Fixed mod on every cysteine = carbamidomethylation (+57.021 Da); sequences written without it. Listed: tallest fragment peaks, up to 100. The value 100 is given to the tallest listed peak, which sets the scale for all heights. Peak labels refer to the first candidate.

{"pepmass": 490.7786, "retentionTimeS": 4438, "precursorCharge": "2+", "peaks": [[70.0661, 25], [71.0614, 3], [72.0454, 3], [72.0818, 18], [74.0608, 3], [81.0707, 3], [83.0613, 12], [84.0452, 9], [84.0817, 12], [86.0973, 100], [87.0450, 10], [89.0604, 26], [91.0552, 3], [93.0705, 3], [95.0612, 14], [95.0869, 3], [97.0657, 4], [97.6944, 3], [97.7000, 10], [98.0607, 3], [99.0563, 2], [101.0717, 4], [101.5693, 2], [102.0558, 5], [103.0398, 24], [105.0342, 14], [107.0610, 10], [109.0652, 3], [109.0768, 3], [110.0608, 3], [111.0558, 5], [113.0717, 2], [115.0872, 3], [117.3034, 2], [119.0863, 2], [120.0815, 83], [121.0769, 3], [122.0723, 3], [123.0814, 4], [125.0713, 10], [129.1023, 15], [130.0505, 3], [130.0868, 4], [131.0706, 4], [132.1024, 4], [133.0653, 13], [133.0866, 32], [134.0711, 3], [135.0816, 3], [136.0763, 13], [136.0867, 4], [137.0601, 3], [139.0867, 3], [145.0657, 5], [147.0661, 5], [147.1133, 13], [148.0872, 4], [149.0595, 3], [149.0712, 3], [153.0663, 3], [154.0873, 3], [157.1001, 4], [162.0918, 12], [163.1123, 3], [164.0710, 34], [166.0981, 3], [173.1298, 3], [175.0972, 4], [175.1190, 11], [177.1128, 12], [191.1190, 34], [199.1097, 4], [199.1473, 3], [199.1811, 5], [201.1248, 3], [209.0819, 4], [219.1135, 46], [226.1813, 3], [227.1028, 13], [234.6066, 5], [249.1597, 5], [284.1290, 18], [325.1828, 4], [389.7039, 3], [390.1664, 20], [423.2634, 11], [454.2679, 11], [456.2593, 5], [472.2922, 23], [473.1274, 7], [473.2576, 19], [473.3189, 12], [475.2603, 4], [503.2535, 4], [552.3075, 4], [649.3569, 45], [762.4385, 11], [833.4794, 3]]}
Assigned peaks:
m/z 70.0661: Imm-P
m/z 84.0817: Imm-K-NH3
m/z 86.0973: Imm-L/I
m/z 120.0815: Imm-F
m/z 129.1023: y1-H2O
m/z 130.0868: y1-NH3
m/z 136.0763: Imm-Y
m/z 147.1133: y1
m/z 191.1190: a2
m/z 219.1135: b2
m/z 325.1828: y5++
m/z 390.1664: int PQ(deam)Y
m/z 423.2634: y3
m/z 503.2535: int LPQ(deam)Y
m/z 552.3075: y4
m/z 649.3569: y5
m/z 762.4385: y6
m/z 833.4794: y7
Peptide: FALPQ(deam)YLK [0.99]
Precursor error: +4.9 ppm
Explained intensity: 44%
Backbone bonds with an ion: 6 of 7
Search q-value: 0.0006
From protein: Alpha-S2-casein (CSN1S2, P02663)
Position in protein: 189-196
Order taken from the database: Y6-L7

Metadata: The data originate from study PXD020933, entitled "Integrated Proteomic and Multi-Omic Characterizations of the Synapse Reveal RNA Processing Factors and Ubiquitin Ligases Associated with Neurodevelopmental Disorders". Organisms in this study: Homo sapiens and Mus musculus. Proteolysis was carried out with trypsin. The spectra come from Q Exactive, and fragmentation was by HCD.